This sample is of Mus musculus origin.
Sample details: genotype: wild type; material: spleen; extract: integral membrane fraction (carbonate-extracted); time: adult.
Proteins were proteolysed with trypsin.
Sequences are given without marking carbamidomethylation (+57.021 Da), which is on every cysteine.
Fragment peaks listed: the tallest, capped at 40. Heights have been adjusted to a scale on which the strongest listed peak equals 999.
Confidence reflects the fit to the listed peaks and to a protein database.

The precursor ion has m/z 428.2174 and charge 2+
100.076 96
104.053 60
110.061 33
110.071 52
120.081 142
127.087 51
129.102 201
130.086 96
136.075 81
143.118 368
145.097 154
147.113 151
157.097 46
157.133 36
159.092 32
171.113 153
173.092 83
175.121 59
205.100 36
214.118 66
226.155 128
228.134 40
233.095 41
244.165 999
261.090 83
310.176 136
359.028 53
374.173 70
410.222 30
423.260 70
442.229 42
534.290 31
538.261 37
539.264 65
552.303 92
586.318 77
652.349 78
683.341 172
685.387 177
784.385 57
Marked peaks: 104.053 -> immonium M | 129.102 -> y1-H2O | 130.086 -> y1-NH3 | 136.075 -> immonium Y | 145.097 -> a2 | 147.113 -> y1 | 173.092 -> b2 | 310.176 -> y2 | 374.173 -> MEL internal | 423.260 -> y3 | 534.290 -> y4-H2O | 552.303 -> y4 | 683.341 -> y5 | 784.385 -> y6
Best match: ATMELYK (confidence 99%)
Mods: none | Elemental formula: C38H62N8O12S | Calculated monoisotopic mass: 854.4208 Da | Bonds covered: 6 of 6 | Observed mass: 854.420 Da